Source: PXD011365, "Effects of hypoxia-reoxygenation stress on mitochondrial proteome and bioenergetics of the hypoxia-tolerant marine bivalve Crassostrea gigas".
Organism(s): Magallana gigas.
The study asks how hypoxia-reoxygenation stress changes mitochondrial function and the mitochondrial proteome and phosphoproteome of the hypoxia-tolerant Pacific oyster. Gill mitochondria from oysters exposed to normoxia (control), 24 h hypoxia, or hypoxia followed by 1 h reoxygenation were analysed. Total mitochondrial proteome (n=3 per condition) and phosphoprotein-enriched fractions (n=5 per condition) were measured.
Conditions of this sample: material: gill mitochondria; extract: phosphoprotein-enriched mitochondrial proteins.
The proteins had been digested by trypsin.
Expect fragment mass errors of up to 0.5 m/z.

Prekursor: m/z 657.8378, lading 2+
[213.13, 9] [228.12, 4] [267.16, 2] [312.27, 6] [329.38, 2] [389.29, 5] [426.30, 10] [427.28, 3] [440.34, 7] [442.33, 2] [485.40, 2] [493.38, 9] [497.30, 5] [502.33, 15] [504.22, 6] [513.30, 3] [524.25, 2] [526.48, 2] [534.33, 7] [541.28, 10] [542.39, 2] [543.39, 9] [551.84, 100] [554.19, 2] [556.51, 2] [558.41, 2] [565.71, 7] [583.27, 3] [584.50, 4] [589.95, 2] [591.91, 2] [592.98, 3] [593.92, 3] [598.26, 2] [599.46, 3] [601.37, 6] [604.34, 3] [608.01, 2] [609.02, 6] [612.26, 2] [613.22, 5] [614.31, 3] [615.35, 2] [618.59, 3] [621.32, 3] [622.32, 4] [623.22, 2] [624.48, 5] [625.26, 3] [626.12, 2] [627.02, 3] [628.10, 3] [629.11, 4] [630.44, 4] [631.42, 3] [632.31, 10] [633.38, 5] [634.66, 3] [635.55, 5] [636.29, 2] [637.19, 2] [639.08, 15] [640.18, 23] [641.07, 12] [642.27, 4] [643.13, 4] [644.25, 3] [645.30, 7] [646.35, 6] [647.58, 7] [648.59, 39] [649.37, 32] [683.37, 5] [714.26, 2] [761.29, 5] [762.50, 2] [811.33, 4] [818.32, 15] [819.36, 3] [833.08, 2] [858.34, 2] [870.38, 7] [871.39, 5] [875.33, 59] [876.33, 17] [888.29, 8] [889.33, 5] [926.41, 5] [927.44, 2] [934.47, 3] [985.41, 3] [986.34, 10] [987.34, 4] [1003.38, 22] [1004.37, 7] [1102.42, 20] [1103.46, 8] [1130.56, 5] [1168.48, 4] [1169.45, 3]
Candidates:
  IVVQGGEQDNQK: 0.99
Chemical formula: C54H91N17O21
Theoretical neutral mass: 1313.6575 Da
Precursor error: +2.7 ppm
Matched intensity: 56%
Backbone bonds with an ion: 9 of 11
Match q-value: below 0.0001
Order not fixed by the main ion series: I1-V2, N10-Q11
Marked peaks: 389.29 is y3, 504.22 is y4, 632.31 is y5, 761.29 is y6, 818.32 is y7, 875.33 is y8, 1003.38 is y9, 502.33 is y9++, 1102.42 is y10, 551.84 is y10++, 213.13 is b2, 312.27 is b3, 440.34 is b4, 497.30 is b5, 683.37 is b7, 811.33 is b8, 926.41 is b9, 1168.48 is b11, 858.34 is y8-NH3, 985.41 is y9-H2O, 986.34 is y9-NH3, 493.38 is y9-H2O++, 648.59 is precursor-H2O++, 633.38 is y5 iso1, 819.36 is y7 iso1, 876.33 is y8 iso1, 927.44 is b9 iso1, 987.34 is y9-NH3 iso1, 1004.37 is y9 iso1, 1103.46 is y10 iso1, 1169.45 is b11 iso1